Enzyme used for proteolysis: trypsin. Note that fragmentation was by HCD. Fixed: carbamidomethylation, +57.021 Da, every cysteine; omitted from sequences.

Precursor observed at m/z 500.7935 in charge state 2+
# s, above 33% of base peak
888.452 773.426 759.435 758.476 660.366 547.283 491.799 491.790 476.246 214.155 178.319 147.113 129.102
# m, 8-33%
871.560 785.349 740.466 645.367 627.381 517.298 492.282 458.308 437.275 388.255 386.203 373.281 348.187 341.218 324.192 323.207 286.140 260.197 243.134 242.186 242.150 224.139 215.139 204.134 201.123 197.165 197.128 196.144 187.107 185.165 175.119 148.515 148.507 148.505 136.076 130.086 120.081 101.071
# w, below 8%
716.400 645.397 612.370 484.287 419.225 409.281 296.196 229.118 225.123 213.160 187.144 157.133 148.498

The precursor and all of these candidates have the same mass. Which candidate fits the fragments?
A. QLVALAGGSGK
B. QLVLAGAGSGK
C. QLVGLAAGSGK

B
In terms of matched b and y ions, the counts are 8 for A, 10 for B and 8 for C.

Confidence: firm, 99%
Assignments: [(101.071, "a1"), (129.102, "y1-18"), (130.086, "y1-17"), (147.113, "y1"), (185.165, "int. LV-28"), (187.107, "y2-17"), (204.134, "y2"), (213.160, "int. LV"), (214.155, "a2"), (224.139, "b2-18"), (225.123, "b2-17"), (242.150, "b2"), (323.207, "b3-18"), (324.192, "b3-17"), (341.218, "b3"), (348.187, "y4"), (419.225, "y5"), (437.275, "b4-17"), (476.246, "y6"), (491.790, "parent-18(2+)"), (492.282, "parent-17(2+)"), (547.283, "y7"), (660.366, "y8"), (759.435, "y9")]
Probable co-eluting peptide: KIANSILIK, 2+, precursor 500.33. Ions: b2 242.186, y2 260.197, y3 373.281, b6 627.381, b7 740.466, y7 758.476, y8 871.560